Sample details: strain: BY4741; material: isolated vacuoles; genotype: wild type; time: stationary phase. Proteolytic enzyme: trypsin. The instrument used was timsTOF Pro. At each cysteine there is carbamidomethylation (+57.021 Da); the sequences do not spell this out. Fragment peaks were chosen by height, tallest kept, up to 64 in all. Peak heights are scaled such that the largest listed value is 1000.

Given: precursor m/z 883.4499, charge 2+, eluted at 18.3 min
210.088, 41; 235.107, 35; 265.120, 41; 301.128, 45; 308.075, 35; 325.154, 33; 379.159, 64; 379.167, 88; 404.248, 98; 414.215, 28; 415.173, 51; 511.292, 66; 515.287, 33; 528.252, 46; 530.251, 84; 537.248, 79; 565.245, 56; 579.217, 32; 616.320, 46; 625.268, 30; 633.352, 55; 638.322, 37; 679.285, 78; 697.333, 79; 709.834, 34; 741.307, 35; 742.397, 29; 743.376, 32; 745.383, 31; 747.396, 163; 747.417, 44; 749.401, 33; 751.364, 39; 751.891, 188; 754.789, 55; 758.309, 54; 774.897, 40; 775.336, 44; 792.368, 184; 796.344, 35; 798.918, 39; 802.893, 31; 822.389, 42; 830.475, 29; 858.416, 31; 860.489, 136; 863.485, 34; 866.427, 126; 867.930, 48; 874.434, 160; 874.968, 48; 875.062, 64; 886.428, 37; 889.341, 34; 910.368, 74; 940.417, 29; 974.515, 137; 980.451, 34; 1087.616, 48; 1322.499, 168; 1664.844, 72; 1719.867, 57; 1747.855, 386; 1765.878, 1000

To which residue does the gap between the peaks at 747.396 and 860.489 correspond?
It works out to 113.093, which fits leucine or isoleucine (L/I) (residue mass 113.084).

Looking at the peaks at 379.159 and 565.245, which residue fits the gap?
The interval measures 186.086 and matches tryptophan (W), residue mass 186.079.

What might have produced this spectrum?
TYNWNLNLNTQGSIK
Certainty: 99%
Next best: none in contention

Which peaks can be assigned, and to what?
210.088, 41 [n/a]; 235.107, 35 [n/a]; 265.120, 41 [b2]; 301.128, 45 [n/a]; 308.075, 35 [n/a]; 325.154, 33 [n/a]; 379.159, 64 [b3]; 379.167, 88 [n/a]; 404.248, 98 [y4]; 414.215, 28 [internal WNL]; 415.173, 51 [internal NWN]; 511.292, 66 [n/a]; 515.287, 33 [y5-NH3]; 528.252, 46 [n/a]; 530.251, 84 [n/a]; 537.248, 79 [a4]; 565.245, 56 [b4]; 579.217, 32 [n/a]; 616.320, 46 [y6-NH3]; 625.268, 30 [n/a]; 633.352, 55 [y6]; 638.322, 37 [n/a]; 679.285, 78 [b5]; 697.333, 79 [n/a]; 709.834, 34 [n/a]; 741.307, 35 [n/a]; 742.397, 29 [y13-H2O++]; 743.376, 32 [n/a]; 745.383, 31 [n/a]; 747.396, 163 [y7]; 747.417, 44 [n/a]; 749.401, 33 [n/a]; 751.364, 39 [n/a]; 751.891, 188 [n/a]; 754.789, 55 [n/a]; 758.309, 54 [n/a]; 774.897, 40 [n/a]; 775.336, 44 [b6-NH3]; 792.368, 184 [b6]; 796.344, 35 [n/a]; 798.918, 39 [n/a]; 802.893, 31 [n/a]; 822.389, 42 [n/a]; 830.475, 29 [n/a]; 858.416, 31 [n/a]; 860.489, 136 [y8]; 863.485, 34 [n/a]; 866.427, 126 [n/a]; 867.930, 48 [n/a]; 874.434, 160 [prec-H2O++]; 874.968, 48 [n/a]; 875.062, 64 [n/a]; 886.428, 37 [n/a]; 889.341, 34 [n/a]; 910.368, 74 [n/a]; 940.417, 29 [n/a]; 974.515, 137 [y9]; 980.451, 34 [n/a]; 1087.616, 48 [y10]; 1322.499, 168 [n/a]; 1664.844, 72 [y14]; 1719.867, 57 [n/a]; 1747.855, 386 [n/a]; 1765.878, 1000 [n/a]

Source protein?
Tricalbin-3 (TCB3, Q03640), residues 1229 to 1243.

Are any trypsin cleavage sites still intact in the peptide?
It has none.

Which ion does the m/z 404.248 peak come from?
The ion y4 gives the peak at m/z 404.248; it corresponds to the last 4 residues (GSIK), charge 1+.